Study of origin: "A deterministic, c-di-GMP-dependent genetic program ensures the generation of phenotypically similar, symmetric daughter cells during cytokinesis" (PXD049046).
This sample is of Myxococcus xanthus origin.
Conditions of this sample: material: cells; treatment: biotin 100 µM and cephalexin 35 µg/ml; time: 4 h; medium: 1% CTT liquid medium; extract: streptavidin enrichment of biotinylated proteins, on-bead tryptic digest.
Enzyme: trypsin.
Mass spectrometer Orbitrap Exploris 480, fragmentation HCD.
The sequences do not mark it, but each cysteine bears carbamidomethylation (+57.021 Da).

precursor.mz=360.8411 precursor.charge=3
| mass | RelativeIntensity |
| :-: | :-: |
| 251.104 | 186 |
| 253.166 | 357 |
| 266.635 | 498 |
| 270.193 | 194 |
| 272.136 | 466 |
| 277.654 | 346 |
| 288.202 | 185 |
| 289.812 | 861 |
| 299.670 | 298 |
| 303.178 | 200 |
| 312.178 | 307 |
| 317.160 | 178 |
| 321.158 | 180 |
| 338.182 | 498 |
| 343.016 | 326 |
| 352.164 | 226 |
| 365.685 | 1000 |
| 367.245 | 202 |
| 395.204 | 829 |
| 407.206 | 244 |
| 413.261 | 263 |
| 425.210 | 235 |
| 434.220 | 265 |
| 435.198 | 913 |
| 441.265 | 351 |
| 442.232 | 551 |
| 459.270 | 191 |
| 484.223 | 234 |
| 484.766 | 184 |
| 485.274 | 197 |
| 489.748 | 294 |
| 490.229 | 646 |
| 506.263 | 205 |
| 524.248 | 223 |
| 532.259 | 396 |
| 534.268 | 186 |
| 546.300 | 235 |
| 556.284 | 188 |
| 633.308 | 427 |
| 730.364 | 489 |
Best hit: IHSHGTRASD
Reliability: tentative, 60%
Measured neutral mass: 1079.501 Da
Fragment matches:
484.223: y9++
338.182: b3
532.259: b5
266.635: b5++
633.308: b6
317.160: b6++
395.204: b7++